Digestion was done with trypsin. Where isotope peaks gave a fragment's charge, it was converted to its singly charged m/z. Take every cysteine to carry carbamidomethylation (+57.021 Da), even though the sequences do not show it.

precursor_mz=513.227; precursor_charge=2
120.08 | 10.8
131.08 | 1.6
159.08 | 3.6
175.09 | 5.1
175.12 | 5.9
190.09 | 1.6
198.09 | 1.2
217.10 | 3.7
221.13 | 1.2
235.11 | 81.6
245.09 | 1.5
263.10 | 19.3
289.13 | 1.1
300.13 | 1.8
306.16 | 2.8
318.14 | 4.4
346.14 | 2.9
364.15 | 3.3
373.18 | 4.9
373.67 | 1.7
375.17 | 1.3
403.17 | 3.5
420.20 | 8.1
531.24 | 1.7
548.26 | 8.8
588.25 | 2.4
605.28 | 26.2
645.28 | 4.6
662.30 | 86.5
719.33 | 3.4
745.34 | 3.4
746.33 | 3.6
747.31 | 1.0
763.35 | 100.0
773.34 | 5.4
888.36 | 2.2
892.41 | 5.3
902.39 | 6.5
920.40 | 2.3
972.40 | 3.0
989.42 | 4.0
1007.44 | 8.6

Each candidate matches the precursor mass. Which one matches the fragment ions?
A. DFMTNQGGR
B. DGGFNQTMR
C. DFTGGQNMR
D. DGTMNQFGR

C, peptide DFTGGQNMR.

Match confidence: 99%
Fragment assignments:
| m/z | ion |
|---|---|
| 175.12 | y1 +R |
| 306.16 | y2 +M |
| 420.20 | y3 +N |
| 548.26 | y4 +Q |
| 605.28 | y5 +G |
| 662.30 | y6 +G |
| 763.35 | y7 +T |
| 263.10 | b2 +DF |
| 364.15 | b3 +T |
| 289.13 | y2-NH3 |
| 531.24 | y4-NH3 |
| 588.25 | y5-NH3 |
| 645.28 | y6-NH3 |
| 745.34 | y7-H2O |
| 746.33 | y7-NH3 |
| 373.18 | y7-H2O^2 |
| 892.41 | y8-H2O |
| 245.09 | b2-H2O |
| 346.14 | b3-H2O |
| 235.11 | a2 |
| 131.08 | internal TG-CO |
| 159.08 | internal TG |
| 120.08 | imm(F) |